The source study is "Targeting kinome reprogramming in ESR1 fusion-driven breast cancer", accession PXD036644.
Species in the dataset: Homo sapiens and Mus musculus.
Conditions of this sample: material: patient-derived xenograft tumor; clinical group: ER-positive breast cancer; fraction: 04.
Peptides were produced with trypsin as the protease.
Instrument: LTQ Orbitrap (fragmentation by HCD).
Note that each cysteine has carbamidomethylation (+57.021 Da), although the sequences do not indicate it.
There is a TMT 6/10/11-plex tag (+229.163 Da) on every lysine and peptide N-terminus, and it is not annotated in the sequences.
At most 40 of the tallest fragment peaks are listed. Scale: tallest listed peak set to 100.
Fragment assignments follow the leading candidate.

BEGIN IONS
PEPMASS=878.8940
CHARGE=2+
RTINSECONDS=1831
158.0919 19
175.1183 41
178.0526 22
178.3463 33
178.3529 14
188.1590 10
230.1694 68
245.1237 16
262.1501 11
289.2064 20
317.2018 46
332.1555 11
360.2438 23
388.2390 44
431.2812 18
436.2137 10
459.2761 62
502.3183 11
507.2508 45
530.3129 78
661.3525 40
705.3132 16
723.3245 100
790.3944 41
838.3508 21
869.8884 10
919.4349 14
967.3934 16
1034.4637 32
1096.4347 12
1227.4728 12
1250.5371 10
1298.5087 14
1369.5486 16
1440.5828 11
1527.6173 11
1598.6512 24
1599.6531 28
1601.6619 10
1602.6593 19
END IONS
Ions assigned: 175.1183 (y1), 262.1501 (y2), 436.2137 (y4), 507.2508 (y5), 723.3245 (y7), 838.3508 (y8), 967.3934 (y9), 1096.4347 (y10), 1227.4728 (y11), 1298.5087 (y12), 1369.5486 (y13), 1440.5828 (y14), 317.2018 (b1), 388.2390 (b2), 459.2761 (b3), 530.3129 (b4), 661.3525 (b5), 790.3944 (b6), 919.4349 (b7), 1034.4637 (b8), 1250.5371 (b10), 158.0919 (y1-NH3), 245.1237 (y2-NH3), 332.1555 (y3-NH3), 705.3132 (y7-H2O), 289.2064 (a1), 360.2438 (a2), 431.2812 (a3), 502.3183 (a4), 869.8884 (parent-H2O^2), 230.1694 (cleaved tag)
ID: SAAAMEEDSEASSSR
Estimated confidence: 0.99
Other possibilities: nothing close
Modifications: only the fixed ones | Elemental formula: C65[13C]4H114N19[15N]O31S | Calculated monoisotopic mass: 1755.7784 Da | Precursor error: -2.8 ppm | Explained intensity: 84% | Termini: one end was not made by the enzyme